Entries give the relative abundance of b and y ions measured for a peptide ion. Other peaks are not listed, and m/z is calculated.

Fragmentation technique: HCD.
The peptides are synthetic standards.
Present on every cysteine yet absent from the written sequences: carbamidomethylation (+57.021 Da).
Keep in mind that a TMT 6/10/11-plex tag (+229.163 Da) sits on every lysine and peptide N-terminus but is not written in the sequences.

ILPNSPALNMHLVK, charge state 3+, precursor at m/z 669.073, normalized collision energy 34
pic 343.2543 / 310 (b1); pic 363.2472 / 390 (y4^2); pic 376.2757 / 739 (y1); pic 428.7675 / 100 (y5^2);
pic 456.3383 / 529 (b2); pic 475.3441 / 999 (y2); pic 485.7889 / 120 (y6^2); pic 542.3309 / 70 (y7^2);
pic 588.4282 / 919 (y3); pic 626.3759 / 140 (y9^2); pic 667.4340 / 190 (b4); pic 669.8919 / 230 (y10^2);
pic 709.3948 / 330 (b11^2); pic 725.4871 / 549 (y4); pic 754.4661 / 350 (b5); pic 765.9368 / 180 (b12^2);
pic 775.4398 / 220 (y12^2); pic 815.4710 / 130 (b13^2); pic 831.9818 / 60 (y13^2); pic 856.5276 / 130 (y5);
pic 922.5559 / 310 (b7); pic 970.5706 / 130 (y6); pic 1035.6400 / 90 (b8); pic 1149.6830 / 140 (b9);
pic 1280.7234 / 150 (b10)

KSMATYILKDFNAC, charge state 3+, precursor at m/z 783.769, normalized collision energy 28
pic 179.0485 / 491 (y1); pic 250.0856 / 305 (y2); pic 294.2177 / 51 (b1^2); pic 364.1285 / 136 (y3);
pic 403.2539 / 102 (b3^2); pic 438.7725 / 203 (b4^2); pic 489.2964 / 322 (b5^2); pic 511.1969 / 68 (y4);
pic 548.7866 / 34 (y7^2); pic 570.8280 / 779 (b6^2); pic 587.4281 / 34 (b1); pic 605.3286 / 34 (y8^2);
pic 626.2239 / 85 (y5); pic 627.3701 / 999 (b7^2); pic 683.9120 / 610 (b8^2); pic 686.8602 / 51 (y9^2);
pic 862.5410 / 525 (b9^2); pic 876.5377 / 34 (b4); pic 920.0545 / 237 (b10^2); pic 977.5854 / 34 (b5);
pic 983.4818 / 271 (y6); pic 993.5887 / 288 (b11^2); pic 1050.6101 / 322 (b12^2); pic 1086.1287 / 322 (b13^2);
pic 1096.5658 / 559 (y7); pic 1140.6487 / 51 (b6); pic 1209.6499 / 136 (y8); pic 1253.7328 / 34 (b7);
pic 1372.7133 / 85 (y9); pic 1473.7609 / 34 (y10)

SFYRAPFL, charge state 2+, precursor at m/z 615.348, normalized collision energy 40
pic 132.1019 / 55 (y1); pic 279.1703 / 356 (y2); pic 317.2022 / 356 (b1); pic 376.2231 / 383 (y3);
pic 392.2212 / 999 (b4^2); pic 427.7397 / 137 (b5^2); pic 447.2602 / 110 (y4); pic 464.2707 / 835 (b2);
pic 476.2661 / 96 (b6^2); pic 549.8004 / 68 (b7^2); pic 603.3613 / 55 (y5); pic 627.3340 / 520 (b3);
pic 913.4930 / 178 (y7)

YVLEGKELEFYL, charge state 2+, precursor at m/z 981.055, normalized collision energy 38
pic 295.1652 / 70 (y2); pic 393.2336 / 659 (b1); pic 492.3019 / 470 (b2); pic 574.8576 / 110 (b6^2);
pic 605.3860 / 240 (b3); pic 639.3789 / 490 (b7^2); pic 695.9210 / 290 (b8^2); pic 734.4286 / 250 (b4);
pic 760.4423 / 999 (b9^2); pic 791.4501 / 50 (b5); pic 833.9764 / 360 (b10^2); pic 915.5081 / 190 (b11^2);
pic 1148.7080 / 10 (b6); pic 1170.6608 / 20 (y7); pic 1227.6823 / 90 (y8); pic 1277.7506 / 20 (b7);
pic 1356.7249 / 50 (y9); pic 1390.8346 / 10 (b8); pic 1469.8090 / 60 (y10); pic 1519.8772 / 10 (b9);
pic 1568.8773 / 40 (y11)

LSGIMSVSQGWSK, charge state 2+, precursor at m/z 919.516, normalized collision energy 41
pic 343.2543 / 739 (b1); pic 376.2757 / 619 (y1); pic 430.2863 / 440 (b2); pic 463.3078 / 589 (y2);
pic 487.3078 / 999 (b3); pic 600.3918 / 809 (b4); pic 649.3871 / 210 (y3); pic 706.4086 / 420 (y4);
pic 731.4323 / 559 (b5); pic 818.4644 / 599 (b6); pic 834.4671 / 130 (y5); pic 917.5328 / 160 (b7);
pic 921.4991 / 320 (y6); pic 1004.5648 / 130 (b8); pic 1020.5676 / 100 (y7); pic 1107.5996 / 110 (y8);
pic 1132.6234 / 70 (b9); pic 1189.6448 / 80 (b10); pic 1238.6400 / 90 (y9); pic 1351.7241 / 10 (y10);
pic 1375.7241 / 20 (b11); pic 1408.7456 / 20 (y11); pic 1462.7562 / 10 (b12); pic 1495.7776 / 50 (y12)

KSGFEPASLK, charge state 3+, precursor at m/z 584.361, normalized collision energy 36
pic 337.7337 / 50 (b2^2); pic 366.2444 / 100 (b3^2); pic 372.7445 / 160 (y5^2); pic 376.2757 / 370 (y1);
pic 439.7787 / 240 (b4^2); pic 489.3598 / 150 (y2); pic 504.2999 / 999 (b5^2); pic 552.8263 / 180 (b6^2);
pic 576.3918 / 400 (y3); pic 588.3448 / 260 (b7^2); pic 631.8609 / 140 (b8^2); pic 647.4290 / 180 (y4);
pic 688.4030 / 70 (b9^2); pic 744.4817 / 689 (y5); pic 1007.5926 / 180 (b5); pic 1164.6462 / 40 (y9)

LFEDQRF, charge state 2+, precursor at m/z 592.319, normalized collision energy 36
pic 166.0863 / 140 (y1); pic 322.1874 / 30 (y2); pic 343.2543 / 160 (b1); pic 450.2459 / 909 (y3);
pic 490.3227 / 160 (b2); pic 509.7796 / 40 (b6^2); pic 565.2729 / 50 (y4); pic 619.3653 / 190 (b3);
pic 694.3155 / 60 (y5); pic 734.3922 / 999 (b4); pic 841.3839 / 90 (y6); pic 862.4508 / 90 (b5)

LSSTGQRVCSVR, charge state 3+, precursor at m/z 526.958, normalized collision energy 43
pic 175.1190 / 999 (y1); pic 261.1287 / 20 (y4^2); pic 274.1874 / 70 (y2); pic 343.2543 / 210 (b1);
pic 361.2194 / 110 (y3); pic 388.7134 / 30 (y6^2); pic 430.2863 / 210 (b2); pic 452.7427 / 20 (y7^2);
pic 480.2772 / 120 (b7^2); pic 481.2534 / 20 (y8^2); pic 517.3184 / 240 (b3); pic 521.2501 / 320 (y4);
pic 529.8114 / 40 (b8^2); pic 531.7773 / 20 (y9^2); pic 575.2933 / 40 (y10^2); pic 609.8267 / 120 (b9^2);
pic 618.3660 / 150 (b4); pic 618.8093 / 170 (y11^2); pic 620.3185 / 290 (y5); pic 653.3428 / 150 (b10^2);
pic 675.3875 / 130 (b5); pic 702.8770 / 90 (b11^2); pic 803.4460 / 50 (b6)

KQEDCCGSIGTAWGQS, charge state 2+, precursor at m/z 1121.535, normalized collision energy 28
pic 234.1084 / 70 (y2); pic 291.1299 / 40 (y3); pic 477.2092 / 140 (y4); pic 548.2463 / 60 (y5);
pic 587.4281 / 50 (b1); pic 649.2940 / 30 (y6); pic 706.3155 / 110 (y7); pic 712.3391 / 110 (b8^2);
pic 715.4867 / 20 (b2); pic 768.8812 / 210 (b9^2); pic 797.3919 / 130 (b10^2); pic 819.3995 / 40 (y8);
pic 844.5293 / 60 (b3); pic 847.9158 / 430 (b11^2); pic 883.4343 / 999 (b12^2); pic 959.5562 / 240 (b4);
pic 976.4739 / 529 (b13^2); pic 1004.9847 / 300 (b14^2); pic 1069.0140 / 519 (b15^2); pic 1119.5869 / 30 (b5);
pic 1279.6176 / 40 (b6); pic 1283.5143 / 40 (y12); pic 1336.6390 / 20 (b7); pic 1423.6710 / 70 (b8);
pic 1536.7551 / 130 (b9); pic 1593.7765 / 30 (b10); pic 1694.8242 / 20 (b11); pic 1765.8613 / 30 (b12)